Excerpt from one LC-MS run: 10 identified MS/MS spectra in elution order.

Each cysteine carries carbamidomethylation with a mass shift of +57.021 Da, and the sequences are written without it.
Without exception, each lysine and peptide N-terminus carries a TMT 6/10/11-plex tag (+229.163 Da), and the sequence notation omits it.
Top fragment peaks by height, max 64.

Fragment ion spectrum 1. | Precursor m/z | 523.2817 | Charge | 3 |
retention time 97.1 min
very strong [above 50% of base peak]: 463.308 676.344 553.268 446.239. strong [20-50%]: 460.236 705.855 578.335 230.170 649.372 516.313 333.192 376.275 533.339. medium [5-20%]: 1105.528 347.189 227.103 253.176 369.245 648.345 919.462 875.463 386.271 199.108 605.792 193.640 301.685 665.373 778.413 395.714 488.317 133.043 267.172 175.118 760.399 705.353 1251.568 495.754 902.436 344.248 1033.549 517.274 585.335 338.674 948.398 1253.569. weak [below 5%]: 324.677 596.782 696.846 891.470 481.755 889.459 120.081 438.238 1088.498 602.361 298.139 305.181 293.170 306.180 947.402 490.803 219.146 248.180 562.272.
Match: RFCPEADSK
Reliability: very strong
Molecular formula: C62[13C]8H112N16[15N]2O20S
Species: Homo sapiens
Annotation: {"376.275": "y1", "463.308": "y2", "578.335": "y3", "649.372": "y4", "778.413": "y5", "875.463": "y6", "438.238": "y6++", "386.271": "b1", "193.640": "b1++", "533.339": "b2", "267.172": "b2++", "347.189": "b3++", "395.714": "b4++", "919.462": "b5", "460.236": "b5++", "495.754": "b6++", "1105.528": "b7", "553.268": "b7++", "596.782": "b8++", "760.399": "y5-H2O", "516.313": "b2-NH3", "676.344": "b3-NH3", "338.674": "b3-NH3++", "902.436": "b5-NH3", "1088.498": "b7-NH3", "665.373": "a3", "891.470": "a5", "517.274": "p-H2O+++", "199.108": "internal PE-CO", "227.103": "internal PE", "298.139": "internal PEA", "120.081": "imm F", "133.043": "imm C(cam)", "230.170": "tag ion"}

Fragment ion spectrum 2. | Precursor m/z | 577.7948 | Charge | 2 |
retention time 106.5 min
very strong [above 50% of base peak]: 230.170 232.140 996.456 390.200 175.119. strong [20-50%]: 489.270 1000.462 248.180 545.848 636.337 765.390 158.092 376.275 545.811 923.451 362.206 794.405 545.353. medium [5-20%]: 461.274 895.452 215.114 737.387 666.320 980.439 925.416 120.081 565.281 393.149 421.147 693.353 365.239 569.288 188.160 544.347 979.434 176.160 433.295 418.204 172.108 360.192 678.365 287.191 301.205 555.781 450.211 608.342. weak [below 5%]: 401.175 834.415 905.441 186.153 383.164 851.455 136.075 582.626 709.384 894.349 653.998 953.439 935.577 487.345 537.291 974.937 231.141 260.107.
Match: CVFTGEGR
Reliability: very strong
Molecular formula: C46[13C]4H80N13[15N]O15S
Species: Homo sapiens
Annotation: {"175.119": "y1", "232.140": "y2", "418.204": "y4", "666.320": "y6", "765.390": "y7", "390.200": "b1", "489.270": "b2", "636.337": "b3", "737.387": "b4", "794.405": "b5", "923.451": "b6", "158.092": "y1-NH3", "215.114": "y2-NH3", "401.175": "y4-NH3", "905.441": "b6-H2O", "362.206": "a1", "461.274": "a2", "608.342": "a3", "895.452": "a6", "120.081": "imm F", "230.170": "tag ion"}

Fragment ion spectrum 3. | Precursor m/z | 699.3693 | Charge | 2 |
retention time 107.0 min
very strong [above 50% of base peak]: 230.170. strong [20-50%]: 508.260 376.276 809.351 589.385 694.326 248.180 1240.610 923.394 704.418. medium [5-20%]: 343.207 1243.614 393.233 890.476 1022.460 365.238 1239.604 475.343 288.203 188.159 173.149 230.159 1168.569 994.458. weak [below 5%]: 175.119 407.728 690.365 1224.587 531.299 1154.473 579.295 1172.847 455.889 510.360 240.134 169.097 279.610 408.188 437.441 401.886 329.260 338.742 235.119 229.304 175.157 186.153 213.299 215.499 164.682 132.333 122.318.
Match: YDADDNVK
Reliability: very strong
Molecular formula: C55[13C]8H98N12[15N]2O21
Annotation: {"376.276": "y1", "475.343": "y2", "589.385": "y3", "704.418": "y4", "890.476": "y6", "393.233": "b1", "508.260": "b2", "579.295": "b3", "694.326": "b4", "809.351": "b5", "923.394": "b6", "1022.460": "b7", "365.238": "a1", "690.365": "p-H2O++", "230.170": "tag ion"}

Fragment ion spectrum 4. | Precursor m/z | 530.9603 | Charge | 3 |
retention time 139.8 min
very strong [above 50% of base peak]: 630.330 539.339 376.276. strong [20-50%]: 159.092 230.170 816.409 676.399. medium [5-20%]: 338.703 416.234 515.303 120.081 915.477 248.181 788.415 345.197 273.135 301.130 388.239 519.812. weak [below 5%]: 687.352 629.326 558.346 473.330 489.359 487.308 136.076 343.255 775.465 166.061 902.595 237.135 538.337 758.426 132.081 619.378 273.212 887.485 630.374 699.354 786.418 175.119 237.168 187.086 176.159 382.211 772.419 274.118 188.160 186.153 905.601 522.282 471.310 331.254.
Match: DAVDWVHYK
Reliability: very strong
Molecular formula: C69[13C]8H113N15[15N]2O19
Species: Homo sapiens
Annotation: {"376.276": "y1", "539.339": "y2", "676.399": "y3", "338.703": "y3++", "775.465": "y4", "388.239": "y4++", "345.197": "b1", "416.234": "b2", "515.303": "b3", "630.330": "b4", "816.409": "b5", "915.477": "b6", "487.308": "a3", "788.415": "a5", "887.485": "a6", "237.135": "internal VH", "273.135": "internal HY-CO", "301.130": "internal HY", "136.076": "imm Y", "159.092": "imm W", "230.170": "tag ion"}

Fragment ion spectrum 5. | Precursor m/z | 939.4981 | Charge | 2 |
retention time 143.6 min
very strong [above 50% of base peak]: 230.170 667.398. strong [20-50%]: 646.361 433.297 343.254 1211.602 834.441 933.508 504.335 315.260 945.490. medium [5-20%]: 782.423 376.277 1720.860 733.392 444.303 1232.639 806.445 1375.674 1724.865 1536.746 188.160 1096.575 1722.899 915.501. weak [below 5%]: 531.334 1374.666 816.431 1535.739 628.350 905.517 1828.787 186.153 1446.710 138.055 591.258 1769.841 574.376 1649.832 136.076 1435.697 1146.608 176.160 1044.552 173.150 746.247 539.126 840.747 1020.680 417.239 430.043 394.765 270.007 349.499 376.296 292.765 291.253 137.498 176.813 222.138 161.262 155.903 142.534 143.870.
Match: LTSDSTVYDYAGK
Reliability: very strong
Molecular formula: C78[13C]8H134N16[15N]2O28
Species: Homo sapiens
Annotation: {"376.277": "y1", "433.297": "y2", "504.335": "y3", "667.398": "y4", "782.423": "y5", "945.490": "y6", "1044.552": "y7", "1232.639": "y9", "1535.739": "y12", "343.254": "b1", "444.303": "b2", "531.334": "b3", "646.361": "b4", "733.392": "b5", "834.441": "b6", "933.508": "b7", "1096.575": "b8", "1211.602": "b9", "1374.666": "b10", "628.350": "b4-H2O", "816.431": "b6-H2O", "915.501": "b7-H2O", "315.260": "a1", "806.445": "a6", "905.517": "a7", "136.076": "imm Y", "230.170": "tag ion"}

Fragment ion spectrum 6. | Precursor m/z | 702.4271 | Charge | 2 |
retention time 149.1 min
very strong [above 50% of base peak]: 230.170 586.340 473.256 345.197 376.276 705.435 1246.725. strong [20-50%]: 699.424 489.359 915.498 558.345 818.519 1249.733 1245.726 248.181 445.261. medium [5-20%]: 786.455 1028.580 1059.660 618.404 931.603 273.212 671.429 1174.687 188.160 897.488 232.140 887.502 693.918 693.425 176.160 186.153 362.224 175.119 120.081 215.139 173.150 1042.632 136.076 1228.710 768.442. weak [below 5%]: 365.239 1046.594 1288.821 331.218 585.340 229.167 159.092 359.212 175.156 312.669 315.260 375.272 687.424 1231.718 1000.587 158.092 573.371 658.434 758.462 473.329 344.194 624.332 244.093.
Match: DQLISELK
Reliability: very strong
Molecular formula: C57[13C]8H112N12[15N]2O19
Species: Homo sapiens
Annotation: {"376.276": "y1", "489.359": "y2", "618.404": "y3", "705.435": "y4", "818.519": "y5", "931.603": "y6", "1059.660": "y7", "345.197": "b1", "473.256": "b2", "586.340": "b3", "699.424": "b4", "786.455": "b5", "915.498": "b6", "1028.580": "b7", "687.424": "y4-H2O", "1042.632": "y7-NH3", "768.442": "b5-H2O", "897.488": "b6-H2O", "445.261": "a2", "558.345": "a3", "671.429": "a4", "758.462": "a5", "887.502": "a6", "1000.587": "a7", "693.425": "p-H2O++", "693.918": "p-NH3++", "230.170": "tag ion"}

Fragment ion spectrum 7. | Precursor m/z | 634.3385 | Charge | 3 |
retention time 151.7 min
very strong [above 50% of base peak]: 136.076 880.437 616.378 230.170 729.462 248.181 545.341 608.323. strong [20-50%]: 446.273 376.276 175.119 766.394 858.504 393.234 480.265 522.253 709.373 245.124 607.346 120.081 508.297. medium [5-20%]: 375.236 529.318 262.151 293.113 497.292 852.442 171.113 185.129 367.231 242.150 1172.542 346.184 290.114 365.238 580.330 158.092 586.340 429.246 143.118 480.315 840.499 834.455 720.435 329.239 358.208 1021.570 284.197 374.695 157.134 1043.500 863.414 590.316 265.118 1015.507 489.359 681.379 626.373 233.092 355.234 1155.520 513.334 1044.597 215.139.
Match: YSQTGNYELAVALSR
Reliability: very strong
Molecular formula: C81[13C]4H134N21[15N]O27
Species: Homo sapiens
Annotation: {"175.119": "y1", "262.151": "y2", "375.236": "y3", "446.273": "y4", "545.341": "y5", "616.378": "y6", "729.462": "y7", "365.238": "y7++", "858.504": "y8", "1021.570": "y9", "393.234": "b1", "480.265": "b2", "608.323": "b3", "709.373": "b4", "766.394": "b5", "880.437": "b6", "1043.500": "b7", "1172.542": "b8", "158.092": "y1-NH3", "245.124": "y2-NH3", "358.208": "y3-NH3", "429.246": "y4-NH3", "840.499": "y8-H2O", "590.316": "b3-H2O", "863.414": "b6-NH3", "1155.520": "b8-NH3", "580.330": "a3", "681.379": "a4", "852.442": "a6", "1015.507": "a7", "143.118": "internal AV-CO", "157.134": "internal LA-CO", "171.113": "internal AV", "185.129": "internal LA", "242.150": "internal AVA", "265.118": "internal YE-CO", "284.197": "internal LAV", "293.113": "internal YE", "355.234": "internal LAVA", "136.076": "imm Y", "230.170": "tag ion"}

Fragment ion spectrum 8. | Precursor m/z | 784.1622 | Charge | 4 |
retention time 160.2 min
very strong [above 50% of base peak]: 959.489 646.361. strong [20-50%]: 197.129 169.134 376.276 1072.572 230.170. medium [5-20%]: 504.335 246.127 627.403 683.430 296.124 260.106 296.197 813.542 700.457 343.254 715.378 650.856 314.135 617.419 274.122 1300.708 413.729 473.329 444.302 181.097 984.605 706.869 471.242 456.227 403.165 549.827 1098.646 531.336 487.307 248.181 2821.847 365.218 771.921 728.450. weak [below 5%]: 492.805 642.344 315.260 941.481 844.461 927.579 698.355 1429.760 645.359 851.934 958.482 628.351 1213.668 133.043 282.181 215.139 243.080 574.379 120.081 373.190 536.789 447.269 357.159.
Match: LTSDPTDIPVVCLESDNGNIM(ox)IQK
Reliability: strong
Molecular formula: C128[13C]8H227N31[15N]2O46S2
Species: Homo sapiens
Annotation: {"376.276": "y1", "504.335": "y2", "617.419": "y3", "343.254": "b1", "444.302": "b2", "531.336": "b3", "646.361": "b4", "844.461": "b6", "959.489": "b7", "1072.572": "b8", "487.307": "y2-NH3", "700.457": "y4-CH4SO", "813.542": "y5-CH4SO", "927.579": "y6-CH4SO", "984.605": "y7-CH4SO", "1098.646": "y8-CH4SO", "1213.668": "y9-CH4SO", "1300.708": "y10-CH4SO", "628.351": "b4-H2O", "941.481": "b7-H2O", "315.260": "a1", "169.134": "internal PV-CO", "197.129": "internal PV", "246.127": "internal CL-CO", "260.106": "internal VC", "274.122": "internal CL", "296.124": "internal DPT-H2O", "296.197": "internal PVV", "314.135": "internal DPT", "373.190": "internal VCL", "403.165": "internal CLE", "456.227": "internal PVVC", "698.355": "internal PVVCLE", "133.043": "imm C(cam)", "230.170": "tag ion"}

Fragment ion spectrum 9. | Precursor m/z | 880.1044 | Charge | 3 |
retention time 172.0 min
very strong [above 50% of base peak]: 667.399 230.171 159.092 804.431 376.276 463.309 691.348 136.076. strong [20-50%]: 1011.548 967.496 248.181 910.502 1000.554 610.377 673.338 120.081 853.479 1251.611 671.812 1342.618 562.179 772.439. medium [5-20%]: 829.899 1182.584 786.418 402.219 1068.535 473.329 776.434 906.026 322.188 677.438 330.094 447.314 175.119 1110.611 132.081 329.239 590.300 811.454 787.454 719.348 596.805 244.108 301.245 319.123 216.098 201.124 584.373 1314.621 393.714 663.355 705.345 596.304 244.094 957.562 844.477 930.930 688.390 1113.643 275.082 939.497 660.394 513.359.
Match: GDTSTIYTNCWVTGWGFSK
Reliability: very strong
Molecular formula: C114[13C]8H178N26[15N]2O35S
Species: Homo sapiens
Annotation: {"376.276": "y1", "463.309": "y2", "610.377": "y3", "667.399": "y4", "853.479": "y5", "910.502": "y6", "1011.548": "y7", "1110.611": "y8", "402.219": "b2", "590.300": "b4", "691.348": "b5", "804.431": "b6", "967.496": "b7", "1068.535": "b8", "1182.584": "b9", "1342.618": "b10", "673.338": "b5-H2O", "786.418": "b6-H2O", "663.355": "a5", "776.434": "a6", "939.497": "a7", "1314.621": "a10", "201.124": "internal VT", "216.098": "internal TN", "244.108": "internal GW", "275.082": "internal NC", "120.081": "imm F", "136.076": "imm Y", "159.092": "imm W", "230.171": "tag ion"}

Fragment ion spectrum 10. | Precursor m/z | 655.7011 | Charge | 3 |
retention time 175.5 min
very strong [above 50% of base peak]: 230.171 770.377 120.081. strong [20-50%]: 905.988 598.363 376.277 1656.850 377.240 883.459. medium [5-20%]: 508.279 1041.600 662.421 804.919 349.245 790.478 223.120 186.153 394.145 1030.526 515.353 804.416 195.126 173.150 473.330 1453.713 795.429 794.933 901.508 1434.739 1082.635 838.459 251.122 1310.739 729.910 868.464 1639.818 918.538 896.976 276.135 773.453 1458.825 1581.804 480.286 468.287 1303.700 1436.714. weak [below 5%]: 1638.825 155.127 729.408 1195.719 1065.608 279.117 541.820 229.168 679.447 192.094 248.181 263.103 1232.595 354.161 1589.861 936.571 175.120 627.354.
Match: FMFDLFQQFRK
Reliability: very strong
Molecular formula: C89[13C]8H143N19[15N]2O20S
Annotation: {"376.277": "y1", "679.447": "y3", "468.287": "y5++", "1082.635": "y6", "541.820": "y6++", "1195.719": "y7", "598.363": "y7++", "1310.739": "y8", "729.408": "y9++", "794.933": "y10++", "377.240": "b1", "508.279": "b2", "770.377": "b4", "883.459": "b5", "1030.526": "b6", "515.353": "y2-NH3", "662.421": "y3-NH3", "790.478": "y4-NH3", "918.538": "y5-NH3", "1065.608": "y6-NH3", "349.245": "a1", "480.286": "a2", "627.354": "a3", "251.122": "internal MF-CO", "263.103": "internal FD", "276.135": "internal FQ", "279.117": "internal MF", "394.145": "internal MFD", "120.081": "imm F", "230.171": "tag ion", "729.910": "y9++ M+1", "795.429": "y10++ M+1"}

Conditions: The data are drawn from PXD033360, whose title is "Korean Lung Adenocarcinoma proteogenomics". Sampled organism(s): Homo sapiens. Conditions of this sample: material: lung tissue; clinical group: never-smoker lung adenocarcinoma without EGFR or ALK alteration; extract: tryptic peptides, high-pH reversed-phase fraction, global proteome; fraction: 17. The peptides come from proteins digested with trypsin. Which instrument and fragmentation? Q Exactive and HCD.